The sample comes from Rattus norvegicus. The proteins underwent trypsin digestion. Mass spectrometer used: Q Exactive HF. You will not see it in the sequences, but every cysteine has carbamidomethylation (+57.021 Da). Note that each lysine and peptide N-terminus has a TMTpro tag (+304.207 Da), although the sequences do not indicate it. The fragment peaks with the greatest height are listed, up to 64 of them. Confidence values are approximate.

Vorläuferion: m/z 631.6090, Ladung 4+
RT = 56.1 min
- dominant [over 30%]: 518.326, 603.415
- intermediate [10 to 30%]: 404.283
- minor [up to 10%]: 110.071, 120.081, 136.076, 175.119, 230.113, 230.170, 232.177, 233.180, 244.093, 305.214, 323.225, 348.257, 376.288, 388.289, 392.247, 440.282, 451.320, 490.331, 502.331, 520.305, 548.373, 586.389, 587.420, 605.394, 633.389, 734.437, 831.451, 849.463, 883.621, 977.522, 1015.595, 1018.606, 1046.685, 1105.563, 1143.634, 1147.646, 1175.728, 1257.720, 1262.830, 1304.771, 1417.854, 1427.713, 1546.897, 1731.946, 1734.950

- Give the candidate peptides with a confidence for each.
  SQLTDQELEEYKK, near certain, 99%

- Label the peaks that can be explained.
  immonium Y 136.076
whole tag 305.214
b1 392.247
y1 451.320
b2 520.305
a3 605.394
b3 633.389
b4 734.437
b5-H2O 831.451
b5 849.463
y2 883.621
b6 977.522
y3 1046.685
y4 1175.728
y5 1304.771
y6 1417.854
y7 1546.897

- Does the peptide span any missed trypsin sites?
  1, on the C-terminal side of K12.

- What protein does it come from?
  Beta-adducin (Add2, Q05764), residues 558 to 570.

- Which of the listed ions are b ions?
  b1, b2, b3, b4, b5 and b6.